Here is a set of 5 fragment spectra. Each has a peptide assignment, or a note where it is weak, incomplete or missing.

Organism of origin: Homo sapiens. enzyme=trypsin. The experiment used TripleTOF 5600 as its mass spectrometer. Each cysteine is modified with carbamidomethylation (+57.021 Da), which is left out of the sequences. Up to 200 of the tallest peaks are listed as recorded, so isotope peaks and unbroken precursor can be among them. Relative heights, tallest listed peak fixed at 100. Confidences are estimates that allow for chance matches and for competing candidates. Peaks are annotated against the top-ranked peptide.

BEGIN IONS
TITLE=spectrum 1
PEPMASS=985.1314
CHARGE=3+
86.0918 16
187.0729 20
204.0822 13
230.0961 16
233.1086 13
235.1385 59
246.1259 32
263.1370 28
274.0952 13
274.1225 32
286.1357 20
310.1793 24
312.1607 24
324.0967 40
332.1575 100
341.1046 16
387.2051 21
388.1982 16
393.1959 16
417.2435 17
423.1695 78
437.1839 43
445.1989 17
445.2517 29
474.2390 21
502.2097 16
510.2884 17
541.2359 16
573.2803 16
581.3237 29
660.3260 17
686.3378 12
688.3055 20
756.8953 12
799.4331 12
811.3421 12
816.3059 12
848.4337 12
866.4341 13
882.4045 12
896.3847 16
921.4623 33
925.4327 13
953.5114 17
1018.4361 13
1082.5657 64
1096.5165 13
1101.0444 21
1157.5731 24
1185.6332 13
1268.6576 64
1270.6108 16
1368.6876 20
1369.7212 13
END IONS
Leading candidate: no reliable match

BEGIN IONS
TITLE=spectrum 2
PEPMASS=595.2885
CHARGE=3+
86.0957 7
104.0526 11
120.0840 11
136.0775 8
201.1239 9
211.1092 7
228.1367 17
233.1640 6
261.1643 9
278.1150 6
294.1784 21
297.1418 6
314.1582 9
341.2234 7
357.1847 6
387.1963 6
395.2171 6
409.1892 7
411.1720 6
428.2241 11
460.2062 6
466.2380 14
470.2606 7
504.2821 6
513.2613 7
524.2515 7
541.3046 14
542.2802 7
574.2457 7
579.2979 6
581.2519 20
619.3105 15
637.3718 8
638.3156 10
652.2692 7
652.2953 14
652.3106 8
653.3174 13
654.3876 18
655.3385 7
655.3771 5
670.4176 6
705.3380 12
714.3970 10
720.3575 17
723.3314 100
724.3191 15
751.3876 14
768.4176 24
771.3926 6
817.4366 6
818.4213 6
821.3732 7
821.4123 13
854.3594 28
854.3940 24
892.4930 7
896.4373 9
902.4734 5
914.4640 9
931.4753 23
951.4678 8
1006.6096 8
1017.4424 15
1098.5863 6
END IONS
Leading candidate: unknown

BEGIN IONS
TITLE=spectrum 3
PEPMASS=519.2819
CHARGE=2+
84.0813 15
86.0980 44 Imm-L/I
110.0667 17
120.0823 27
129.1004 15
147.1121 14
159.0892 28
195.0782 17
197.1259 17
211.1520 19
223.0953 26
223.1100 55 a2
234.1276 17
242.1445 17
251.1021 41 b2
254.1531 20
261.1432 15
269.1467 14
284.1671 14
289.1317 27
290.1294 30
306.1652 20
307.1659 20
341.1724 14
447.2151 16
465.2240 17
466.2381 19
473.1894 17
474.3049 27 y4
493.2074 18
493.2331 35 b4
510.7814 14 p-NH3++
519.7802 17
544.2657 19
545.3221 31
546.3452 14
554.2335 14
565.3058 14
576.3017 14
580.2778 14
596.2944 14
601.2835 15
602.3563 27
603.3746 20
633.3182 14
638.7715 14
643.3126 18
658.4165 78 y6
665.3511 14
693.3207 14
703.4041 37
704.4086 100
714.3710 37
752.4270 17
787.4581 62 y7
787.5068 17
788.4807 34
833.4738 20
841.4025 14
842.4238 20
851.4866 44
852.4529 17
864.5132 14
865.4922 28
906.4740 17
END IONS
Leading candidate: SYEIASLVR [low]

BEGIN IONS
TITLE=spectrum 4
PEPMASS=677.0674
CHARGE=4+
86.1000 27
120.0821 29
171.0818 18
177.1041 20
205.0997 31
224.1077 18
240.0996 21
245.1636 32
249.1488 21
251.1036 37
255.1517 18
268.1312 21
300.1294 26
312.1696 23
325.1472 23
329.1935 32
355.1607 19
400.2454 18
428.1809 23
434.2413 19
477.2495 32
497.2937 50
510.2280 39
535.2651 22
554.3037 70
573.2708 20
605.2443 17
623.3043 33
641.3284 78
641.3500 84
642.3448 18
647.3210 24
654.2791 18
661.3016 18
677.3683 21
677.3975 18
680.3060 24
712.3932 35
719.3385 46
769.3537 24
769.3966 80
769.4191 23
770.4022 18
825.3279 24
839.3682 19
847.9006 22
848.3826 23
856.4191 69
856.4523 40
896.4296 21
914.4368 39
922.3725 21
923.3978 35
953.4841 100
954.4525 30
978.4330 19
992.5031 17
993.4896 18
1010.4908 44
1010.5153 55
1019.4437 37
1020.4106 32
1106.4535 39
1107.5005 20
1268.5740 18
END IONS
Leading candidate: unidentified

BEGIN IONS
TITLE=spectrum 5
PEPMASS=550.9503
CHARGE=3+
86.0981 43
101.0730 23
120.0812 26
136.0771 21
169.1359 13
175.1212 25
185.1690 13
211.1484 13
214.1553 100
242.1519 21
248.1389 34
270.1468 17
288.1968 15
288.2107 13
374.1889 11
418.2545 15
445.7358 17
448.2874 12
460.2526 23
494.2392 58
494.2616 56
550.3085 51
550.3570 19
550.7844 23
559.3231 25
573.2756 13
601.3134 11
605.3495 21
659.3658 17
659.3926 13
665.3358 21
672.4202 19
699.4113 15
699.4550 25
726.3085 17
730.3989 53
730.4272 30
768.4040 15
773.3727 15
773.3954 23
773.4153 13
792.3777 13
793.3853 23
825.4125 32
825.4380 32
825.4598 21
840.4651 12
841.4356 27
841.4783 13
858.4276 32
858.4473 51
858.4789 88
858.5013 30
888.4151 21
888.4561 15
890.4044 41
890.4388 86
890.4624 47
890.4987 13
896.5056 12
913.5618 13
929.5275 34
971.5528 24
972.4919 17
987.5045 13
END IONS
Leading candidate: none found